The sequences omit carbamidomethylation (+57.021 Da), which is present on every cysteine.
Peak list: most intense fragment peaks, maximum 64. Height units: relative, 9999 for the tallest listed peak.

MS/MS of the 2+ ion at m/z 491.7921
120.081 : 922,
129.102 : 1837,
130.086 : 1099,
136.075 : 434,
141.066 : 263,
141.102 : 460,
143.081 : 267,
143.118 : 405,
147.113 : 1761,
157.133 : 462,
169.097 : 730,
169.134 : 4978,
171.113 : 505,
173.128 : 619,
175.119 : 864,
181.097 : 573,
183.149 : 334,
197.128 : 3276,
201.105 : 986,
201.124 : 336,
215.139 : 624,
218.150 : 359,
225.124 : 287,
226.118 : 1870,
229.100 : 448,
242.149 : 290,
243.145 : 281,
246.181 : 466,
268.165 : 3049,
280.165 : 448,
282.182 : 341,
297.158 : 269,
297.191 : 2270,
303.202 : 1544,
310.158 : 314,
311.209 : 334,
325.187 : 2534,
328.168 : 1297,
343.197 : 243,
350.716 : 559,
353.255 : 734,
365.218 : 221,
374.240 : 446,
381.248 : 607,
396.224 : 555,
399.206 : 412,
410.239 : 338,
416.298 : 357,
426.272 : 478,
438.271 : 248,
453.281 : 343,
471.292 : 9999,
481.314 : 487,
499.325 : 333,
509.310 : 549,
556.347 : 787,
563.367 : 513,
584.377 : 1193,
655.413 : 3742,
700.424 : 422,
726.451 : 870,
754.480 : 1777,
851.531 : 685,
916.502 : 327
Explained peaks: [(129.102, "y1-H2O"), (130.086, "y1-NH3"), (141.102, "internal PA-CO"), (143.118, "internal VA-CO"), (147.113, "y1"), (169.097, "internal PA"), (169.134, "internal PV-CO"), (171.113, "internal VA"), (197.128, "internal PV"), (201.105, "a2"), (226.118, "internal PAG"), (229.100, "b2"), (246.181, "y2"), (268.165, "internal PVA"), (282.182, "internal AIP"), (303.202, "y3"), (310.158, "b3-H2O"), (325.187, "internal PAGV"), (328.168, "b3"), (374.240, "y4"), (381.248, "internal PVAI"), (399.206, "b4"), (426.272, "y9²⁺"), (471.292, "y5"), (584.377, "y6"), (655.413, "y7"), (754.480, "y8"), (851.531, "y9")]
Best match: MPVAIPAGVK
ID confidence: firm
PTMs: none
Chemical formula: C45H79N11O11S
Error: +1.5 ppm
Matched intensity: 72%
Backbone bonds with an ion: 9 of 9
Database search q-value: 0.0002
Neutral mass: 981.570 Da
Order not fixed by the main ion series: none

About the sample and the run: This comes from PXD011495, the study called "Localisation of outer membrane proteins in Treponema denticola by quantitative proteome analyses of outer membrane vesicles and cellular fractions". The sample under study is from Treponema denticola ATCC 35405. The sample: strain: ATCC 35405. Protease: trypsin. MS instrument: Q Exactive.